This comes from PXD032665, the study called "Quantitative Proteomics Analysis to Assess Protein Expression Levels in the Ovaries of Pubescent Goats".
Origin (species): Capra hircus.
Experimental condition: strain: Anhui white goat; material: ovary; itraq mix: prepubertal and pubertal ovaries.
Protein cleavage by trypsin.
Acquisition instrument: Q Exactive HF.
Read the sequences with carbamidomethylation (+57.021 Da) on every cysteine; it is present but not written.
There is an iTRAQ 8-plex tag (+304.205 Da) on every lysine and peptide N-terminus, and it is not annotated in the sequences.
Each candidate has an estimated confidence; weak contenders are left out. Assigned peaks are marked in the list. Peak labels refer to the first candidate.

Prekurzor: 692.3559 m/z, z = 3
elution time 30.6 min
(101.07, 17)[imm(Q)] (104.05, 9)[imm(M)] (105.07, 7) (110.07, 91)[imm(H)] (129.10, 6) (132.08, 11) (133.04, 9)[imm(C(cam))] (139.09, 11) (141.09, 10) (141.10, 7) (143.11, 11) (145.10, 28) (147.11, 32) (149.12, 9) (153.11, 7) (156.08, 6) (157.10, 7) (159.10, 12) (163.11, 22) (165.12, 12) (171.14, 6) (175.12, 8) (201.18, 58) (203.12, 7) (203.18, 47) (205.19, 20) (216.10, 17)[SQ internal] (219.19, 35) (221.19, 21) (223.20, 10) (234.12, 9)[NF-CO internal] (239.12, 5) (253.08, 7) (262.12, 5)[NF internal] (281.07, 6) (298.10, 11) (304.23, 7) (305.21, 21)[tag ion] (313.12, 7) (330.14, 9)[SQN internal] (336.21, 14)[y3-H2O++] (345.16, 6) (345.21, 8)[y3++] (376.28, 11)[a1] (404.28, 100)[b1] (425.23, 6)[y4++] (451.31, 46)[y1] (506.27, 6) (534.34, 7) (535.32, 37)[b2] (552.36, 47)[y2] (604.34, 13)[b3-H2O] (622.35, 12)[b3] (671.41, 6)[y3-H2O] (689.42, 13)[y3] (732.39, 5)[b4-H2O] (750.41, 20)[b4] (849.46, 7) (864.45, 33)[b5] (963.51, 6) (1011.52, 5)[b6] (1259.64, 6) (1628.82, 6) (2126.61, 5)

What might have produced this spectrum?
{"VMSQNFTNCHTK": 0.99}

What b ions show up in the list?
b1, b2, b3, b4, b5 and b6.

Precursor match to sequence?
A theoretical m/z of 692.3589 puts the error at -4.4 ppm.

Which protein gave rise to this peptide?
Ras GTPase-activating protein-binding protein 1 (G3BP1, A0A452ESU0), residues 65 to 76.

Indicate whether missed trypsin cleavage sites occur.
None present.